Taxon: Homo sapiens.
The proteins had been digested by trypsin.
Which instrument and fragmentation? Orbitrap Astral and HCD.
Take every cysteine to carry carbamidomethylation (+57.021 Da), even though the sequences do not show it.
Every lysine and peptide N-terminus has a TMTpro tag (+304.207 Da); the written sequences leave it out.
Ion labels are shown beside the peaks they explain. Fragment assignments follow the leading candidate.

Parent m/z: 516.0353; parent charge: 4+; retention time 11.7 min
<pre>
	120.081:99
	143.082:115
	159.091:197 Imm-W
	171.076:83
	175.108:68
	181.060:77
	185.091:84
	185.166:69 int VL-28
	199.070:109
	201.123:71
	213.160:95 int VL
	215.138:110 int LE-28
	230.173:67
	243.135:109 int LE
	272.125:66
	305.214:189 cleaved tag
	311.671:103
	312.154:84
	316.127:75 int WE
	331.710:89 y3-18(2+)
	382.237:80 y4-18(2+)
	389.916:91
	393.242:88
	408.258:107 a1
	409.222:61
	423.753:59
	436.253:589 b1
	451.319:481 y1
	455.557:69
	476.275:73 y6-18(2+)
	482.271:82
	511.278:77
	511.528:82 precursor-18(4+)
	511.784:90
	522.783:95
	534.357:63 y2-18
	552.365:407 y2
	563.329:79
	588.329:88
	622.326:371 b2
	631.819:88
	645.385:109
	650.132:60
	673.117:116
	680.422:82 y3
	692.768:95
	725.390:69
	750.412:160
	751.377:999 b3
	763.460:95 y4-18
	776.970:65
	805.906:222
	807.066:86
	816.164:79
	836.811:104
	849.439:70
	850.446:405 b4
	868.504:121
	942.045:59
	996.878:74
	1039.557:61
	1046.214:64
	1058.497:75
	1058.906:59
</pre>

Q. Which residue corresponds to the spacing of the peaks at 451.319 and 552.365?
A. They sit 101.046 apart, and that matches threonine (T) (residue mass 101.048).

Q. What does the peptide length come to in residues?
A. 12 residues long.

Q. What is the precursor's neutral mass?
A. The neutral mass is 2060.112 Da, from (m/z − 1.00728) × 4.

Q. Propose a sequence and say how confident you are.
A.
- MWEVLESTTQTK, 99%

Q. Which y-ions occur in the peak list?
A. y1, y2 and y3.

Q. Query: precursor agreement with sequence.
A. The error is +0.6 ppm, given a calculated m/z of 516.0350.

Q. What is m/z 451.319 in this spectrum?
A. Ion y1 is the peak at m/z 451.319: the last residue (K), charge 1+.

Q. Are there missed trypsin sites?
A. None were missed.